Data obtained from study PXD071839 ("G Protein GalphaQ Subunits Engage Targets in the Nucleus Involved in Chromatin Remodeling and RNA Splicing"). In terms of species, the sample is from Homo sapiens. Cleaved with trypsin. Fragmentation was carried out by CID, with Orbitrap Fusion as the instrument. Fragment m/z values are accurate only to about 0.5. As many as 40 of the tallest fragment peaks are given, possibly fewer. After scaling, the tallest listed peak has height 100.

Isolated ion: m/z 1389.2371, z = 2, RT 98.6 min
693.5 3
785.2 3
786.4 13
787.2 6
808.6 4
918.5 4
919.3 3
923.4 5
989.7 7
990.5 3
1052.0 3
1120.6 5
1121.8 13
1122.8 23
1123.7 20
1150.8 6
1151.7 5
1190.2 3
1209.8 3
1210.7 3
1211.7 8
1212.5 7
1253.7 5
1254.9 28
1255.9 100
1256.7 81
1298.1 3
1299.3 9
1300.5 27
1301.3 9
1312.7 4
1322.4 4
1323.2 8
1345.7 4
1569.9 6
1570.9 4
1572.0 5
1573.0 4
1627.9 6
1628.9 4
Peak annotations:
| m/z | ion |
|---|---|
| 693.5 | y3 |
| 808.6 | y4 |
| 923.4 | y5 |
| 1150.8 | y7 |
| 1312.7 | b6 |
| 1627.9 | b9 |
| 1151.7 | y7 isotope |
| 1628.9 | b9 isotope |
Putative IDs:
* (tmtpro)-K(tmtpro)ETESEAEDNLDDLEK(tmtpro) | highly likely
Elemental formula: C99[13C]21H196N22[15N]6O45
Theoretical neutral mass: 2776.4436 Da
Precursor mass error: +5.8 ppm
Matched intensity: 8%
Protein match: Serine/arginine repetitive matrix protein 1 (SRRM1, Q8IYB3)
Protein positions: 870-885
Precursor neutral mass: 2776.460 Da
Residues the ladder does not order: K1-E6, A7-D9, N10-L11, L14-K16